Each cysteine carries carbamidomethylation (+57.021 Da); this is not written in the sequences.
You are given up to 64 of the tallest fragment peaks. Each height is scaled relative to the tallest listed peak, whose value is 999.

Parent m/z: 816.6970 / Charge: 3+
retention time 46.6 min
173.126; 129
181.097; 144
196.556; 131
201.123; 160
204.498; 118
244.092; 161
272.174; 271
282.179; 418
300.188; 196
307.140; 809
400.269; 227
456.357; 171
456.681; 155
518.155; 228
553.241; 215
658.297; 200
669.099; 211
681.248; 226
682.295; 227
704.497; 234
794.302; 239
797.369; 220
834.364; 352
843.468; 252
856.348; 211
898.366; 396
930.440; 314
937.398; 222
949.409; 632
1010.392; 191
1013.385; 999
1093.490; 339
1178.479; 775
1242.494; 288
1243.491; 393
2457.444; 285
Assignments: 307.140 [y2 +CK], 553.241 [y4 +M(+15.99)V], 682.295 [y5 +E], 898.366 [y7 +SE], 1013.385 [y8 +D], 1242.494 [y10 +TQ], 201.123 [b2 +LS], 300.188 [b3 +V], 930.440 [b8], 1093.490 [b9 +Y], 794.302 [y6-NH3], 834.364 [y7-CH4SO], 282.179 [b3-H2O], 173.126 [a2], 244.092 [QD internal], 1243.491 [y10 M+1]
ID: LSVLCQDNYLTQDSEEM(+15.99)VCK 99%
PTMs: oxidation on M17 | Chemical formula: C100H162N26O39S3 | Intensity explained: 52% | Precursor neutral mass: 2447.069 Da | Order not shown by the fragments: L1-S2, L4-N8, T11-Q12, S14-E15, M17-V18, C19-K20

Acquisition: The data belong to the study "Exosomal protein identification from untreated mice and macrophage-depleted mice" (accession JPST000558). Sample from Mus musculus. enzyme=trypsin. Spectra from Q Exactive.